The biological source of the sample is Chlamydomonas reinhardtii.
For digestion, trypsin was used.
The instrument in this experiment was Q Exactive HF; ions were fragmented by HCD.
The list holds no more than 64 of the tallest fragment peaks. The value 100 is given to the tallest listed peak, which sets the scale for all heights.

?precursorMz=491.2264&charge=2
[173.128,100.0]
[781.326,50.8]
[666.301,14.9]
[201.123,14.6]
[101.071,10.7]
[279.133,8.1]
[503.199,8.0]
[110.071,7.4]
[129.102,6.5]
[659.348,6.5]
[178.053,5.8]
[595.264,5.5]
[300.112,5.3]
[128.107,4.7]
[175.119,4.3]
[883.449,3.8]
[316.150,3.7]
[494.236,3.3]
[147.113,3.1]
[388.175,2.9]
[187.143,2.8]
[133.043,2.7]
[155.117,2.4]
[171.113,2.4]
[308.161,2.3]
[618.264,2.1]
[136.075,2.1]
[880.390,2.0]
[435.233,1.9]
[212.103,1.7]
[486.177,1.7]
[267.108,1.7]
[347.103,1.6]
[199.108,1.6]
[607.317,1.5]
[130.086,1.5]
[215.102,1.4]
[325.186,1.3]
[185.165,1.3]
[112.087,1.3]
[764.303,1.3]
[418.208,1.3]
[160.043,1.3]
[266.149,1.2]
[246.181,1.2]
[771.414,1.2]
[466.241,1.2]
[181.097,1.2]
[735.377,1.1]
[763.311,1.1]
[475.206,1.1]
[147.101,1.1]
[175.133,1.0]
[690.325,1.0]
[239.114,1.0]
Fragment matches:
279.13  y2 +PY
435.23  y3 +R
595.26  y4 +C[+57.0215]
666.30  y5 +A
781.33  y6 +D
880.39  y7 +V
201.12  b2 +TV
316.15  b3 +D
418.21  y3-NH3
763.31  y6-H2O
764.30  y6-NH3
173.13  a2
215.10  int VD
347.10  int DAC[+57.0215]
388.18  int AC[+57.0215]R
503.20  int DAC[+57.0215]R
112.09  imm(R-NH3)
133.04  imm(C(cam))
136.08  imm(Y)
Potential peptides:
- TVDAC[+57.0215]RPY, almost certain, 99%
Calculated monoisotopic mass: 980.4386 Da; Bond coverage: 6 of 7; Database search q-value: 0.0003; Observed mass: 980.438 Da; Order not fixed by the main ion series: P7-Y8